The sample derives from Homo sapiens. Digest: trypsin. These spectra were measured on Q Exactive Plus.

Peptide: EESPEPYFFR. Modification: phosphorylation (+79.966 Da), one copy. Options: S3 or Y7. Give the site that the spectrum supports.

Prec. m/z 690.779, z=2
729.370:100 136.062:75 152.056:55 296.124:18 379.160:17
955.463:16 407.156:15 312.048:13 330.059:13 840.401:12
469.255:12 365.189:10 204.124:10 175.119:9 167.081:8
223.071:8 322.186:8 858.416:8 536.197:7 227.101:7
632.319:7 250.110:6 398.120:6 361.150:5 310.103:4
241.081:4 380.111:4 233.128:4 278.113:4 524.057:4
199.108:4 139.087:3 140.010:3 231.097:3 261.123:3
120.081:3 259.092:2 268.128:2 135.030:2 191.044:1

The modified site is S3, giving EES(+79.97)PEPYFFR. When tested against y5(2+) at 365.189, y5 at 729.370 and y7 at 955.463, the placement at S3 holds and the placement at Y7 does not.

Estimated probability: 99%
Explained peaks: imm(F) (120.081) | y1 (175.119) | a2 (231.097) | b2-H2O (241.081) | b2 (259.092) | y2 (322.186) | y5(2+) (365.189) | y3 (469.255) | y4 (632.319) | y5 (729.370) | y6-H2O (840.401) | y6 (858.416) | y7 (955.463)